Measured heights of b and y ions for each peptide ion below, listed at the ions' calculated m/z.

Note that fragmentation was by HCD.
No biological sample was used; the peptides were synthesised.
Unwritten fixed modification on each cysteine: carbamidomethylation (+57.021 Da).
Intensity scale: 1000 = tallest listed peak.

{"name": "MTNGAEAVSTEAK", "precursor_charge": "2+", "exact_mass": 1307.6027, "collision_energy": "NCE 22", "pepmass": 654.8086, "masses": [233.095,404.160,475.197,535.272,538.765,589.288,604.240,634.341,705.378,774.345,834.420,905.457,962.479,1076.522,1177.570], "heights": [571,143,286,1000,714,286,286,428,571,286,1000,286,571,857,143], "assignment": ["b2","b4","b5","y5","y11 2+","y12 2+","b6","y6","y7","b8","y8","y9","y10","y11","y12"]}

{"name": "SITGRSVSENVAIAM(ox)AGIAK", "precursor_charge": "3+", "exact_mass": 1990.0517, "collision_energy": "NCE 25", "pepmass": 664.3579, "masses": [147.113,201.123,218.150,302.171,331.234,339.186,388.255,395.728,431.247,459.293,516.259,565.794,601.312,606.328,657.854,677.365,701.394,788.426,790.449,802.409,845.451,861.486,887.462,895.975,917.469,960.555,1031.512,1130.580,1201.617,1314.701], "heights": [90,220,90,40,40,50,40,160,110,60,490,570,260,220,50,850,130,60,800,40,40,1000,40,410,240,70,580,170,180,50], "assignment": ["y1","b2","y2","b3","y3","y7 2+","y4","y8 2+","y9 2+","y5","b10 2+","b11 2+","b12 2+","y6","b13 2+","y7","b7","b8","y8","b16 2+","y17 2+","y9","b18 2+","y18 2+","b9","y10","b10","b11","b12","b13"]}

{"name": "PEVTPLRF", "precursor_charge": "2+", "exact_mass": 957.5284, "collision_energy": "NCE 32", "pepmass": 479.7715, "masses": [166.086,227.103,266.666,322.187,326.171,397.232,427.219,435.271,532.324,633.372,732.440,861.483], "heights": [50,820,20,20,170,20,40,10,480,520,1000,690], "assignment": ["y1","b2","y4 2+","y2","b3","b7 2+","b4","y3","y4","y5","y6","y7"]}

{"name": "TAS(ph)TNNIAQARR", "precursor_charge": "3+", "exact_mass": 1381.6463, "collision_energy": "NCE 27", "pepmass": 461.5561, "masses": [173.092,175.119,265.662,301.180,340.090,357.722,402.257,414.744,471.765,522.289,530.316,601.353,605.788,641.307,669.224], "heights": [570,70,20,120,30,80,20,270,590,770,30,50,1000,60,20], "assignment": ["b2","y1","y4 2+","y5 2+","b3","y6 2+","y3","y7 2+","y8 2+","y9 2+","y4","y5","y10 2+","y11 2+","b6"]}

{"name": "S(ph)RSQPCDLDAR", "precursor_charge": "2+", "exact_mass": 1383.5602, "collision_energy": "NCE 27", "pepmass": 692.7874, "masses": [175.119,246.156,324.107,361.183,411.139,474.267,539.197,589.294,609.288,749.325,846.377,911.308,974.436,1061.468,1139.419,1210.456], "heights": [100,1000,40,30,30,430,120,50,440,30,300,130,30,120,190,30], "assignment": ["y1","y2","b2","y3","b3","y4","b4","y5","y10 2+","y6","y7","b7","y8","y9","b9","b10"]}

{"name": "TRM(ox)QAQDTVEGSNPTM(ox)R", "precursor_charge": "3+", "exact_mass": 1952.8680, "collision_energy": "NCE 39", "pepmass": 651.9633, "masses": [175.119,203.099,212.105,258.156,260.631,267.129,302.647,322.154,366.677,405.191,423.202,424.190,474.714,520.255,533.250,604.287,634.298,721.330,732.346,766.344,778.351,847.373,890.385,907.394,948.420,1006.462,1047.489,1176.531], "heights": [449,41,82,286,367,61,224,122,143,143,143,143,286,1000,428,735,184,204,490,61,714,592,102,633,469,82,122,61], "assignment": ["y1","b3 2+","y3 2+","b2","y4 2+","b4 2+","b5 2+","y2","b6 2+","b3","y3","b7 2+","b8 2+","y4","b4","b5","y5","y6","b6","b14 2+","y7","b7","b16 2+","y8","b8","y9","b9","b10"]}

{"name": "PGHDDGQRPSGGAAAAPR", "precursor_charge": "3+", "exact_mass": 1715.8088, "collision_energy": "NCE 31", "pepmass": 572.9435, "masses": [175.119,272.172,343.209,414.246,427.728,432.191,480.718,485.283,522.194,524.234,552.745,556.320,581.255,613.342,616.774,652.292,670.363,687.811,757.395,854.448,863.375], "heights": [40,60,90,250,730,680,40,290,20,50,30,120,90,190,50,30,640,20,550,840,1000], "assignment": ["y1","y2","y3","y4","y10 2+","b8 2+","b9 2+","y5","b5","b10 2+","b11 2+","y6","b12 2+","y7","b13 2+","b14 2+","y8","b15 2+","y9","y10","b8"]}

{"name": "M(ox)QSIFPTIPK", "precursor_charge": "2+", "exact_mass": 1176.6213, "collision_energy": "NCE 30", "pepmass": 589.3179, "masses": [147.113,244.166,276.101,357.250,363.133,476.217,555.350,623.286,702.419,815.503,821.386,902.535,934.470,1030.593], "heights": [90,1000,360,40,130,60,330,70,360,170,30,490,70,50], "assignment": ["y1","y2","b2","y3","b3","b4","y5","b5","y6","y7","b7","y8","b8","y9"]}

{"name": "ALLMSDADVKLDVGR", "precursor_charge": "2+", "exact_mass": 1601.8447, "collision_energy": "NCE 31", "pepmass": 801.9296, "masses": [175.119,185.128,232.140,298.213,331.209,429.253,446.236,486.777,516.285,544.291,559.320,587.807,631.312,653.327,687.415,709.869,766.411,786.483,817.376,901.510,916.444,972.547,1087.574,1157.623,1174.606,1272.650,1305.647,1418.731], "heights": [133,600,111,933,533,67,200,111,44,89,200,289,44,578,355,778,111,333,67,289,22,378,378,89,1000,111,645,178], "assignment": ["y1","b2","y2","b3","y3","b4","y4","y9 2+","b5","y10 2+","y5","y11 2+","b6","y12 2+","y6","y13 2+","y14 2+","y7","b8","y8","b9","y9","y10","b11","y11","b12","y12","y13"]}

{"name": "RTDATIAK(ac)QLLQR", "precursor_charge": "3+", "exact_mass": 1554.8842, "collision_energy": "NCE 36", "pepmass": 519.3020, "masses": [175.119,303.178,373.183,414.259,416.262,444.220,529.346,545.268,657.404,658.352,729.389,898.547,899.495,1027.553], "heights": [500,350,270,30,790,140,980,780,1000,530,620,420,310,180], "assignment": ["y1","y2","b3","y6 2+","y3","b4","y4","b5","y5","b6","b7","y7","b8","b9"]}

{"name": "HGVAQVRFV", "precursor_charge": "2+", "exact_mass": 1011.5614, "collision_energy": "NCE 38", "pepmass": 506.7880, "masses": [195.088,265.155,294.156,365.193,374.714,421.256,448.248,493.252,520.324,592.320,648.383,719.420,818.488,875.510], "heights": [570,40,120,50,60,40,20,60,60,20,80,400,290,1000], "assignment": ["b2","y2","b3","b4","b7 2+","y3","b8 2+","b5","y4","b6","y5","y6","y7","y8"]}

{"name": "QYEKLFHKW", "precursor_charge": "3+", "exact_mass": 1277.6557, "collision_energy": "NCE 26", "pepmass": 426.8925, "masses": [205.097,235.629,309.163,333.192,365.705,429.753,470.251,494.274,537.790,575.806,617.319], "heights": [500,167,333,500,500,833,1000,833,1000,667,833], "assignment": ["y1","y3 2+","y4 2+","y2","y5 2+","y6 2+","y3","y7 2+","b8 2+","y8 2+","y4"]}

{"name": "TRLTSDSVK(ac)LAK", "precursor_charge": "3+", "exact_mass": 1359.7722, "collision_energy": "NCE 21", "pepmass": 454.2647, "masses": [147.113,218.150,236.648,251.173,258.156,300.708,331.234,337.677,344.224,371.240,381.193,401.737,445.253,472.288,501.340,515.780,559.320,572.322,600.408,607.841,674.347,687.440,761.379,802.467,860.447,889.499,1030.553], "heights": [150,180,40,90,40,90,190,110,150,40,120,40,50,120,1000,120,140,40,250,10,240,270,320,80,60,30,20], "assignment": ["y1","y2","b4 2+","y4 2+","b2","y5 2+","y3","b6 2+","y6 2+","b3","b7 2+","y7 2+","y8 2+","b4","y4","b9 2+","b5","b10 2+","y5","b11 2+","b6","y6","b7","y7","b8","y8","b9"]}

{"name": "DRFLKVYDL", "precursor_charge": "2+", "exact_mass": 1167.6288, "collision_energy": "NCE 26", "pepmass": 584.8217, "masses": [132.102,247.129,272.135,330.695,380.229,410.192,419.204,461.761,509.261,519.274,527.308,532.288,637.356,660.383,759.451,897.508,922.515,1037.542], "heights": [70,230,50,10,110,250,30,370,60,1000,530,200,60,390,500,50,190,40], "assignment": ["y1","y2","b2","b5 2+","b6 2+","y3","b3","b7 2+","y4","b8 2+","y8 2+","b4","y5","b5","b6","y7","b7","b8"]}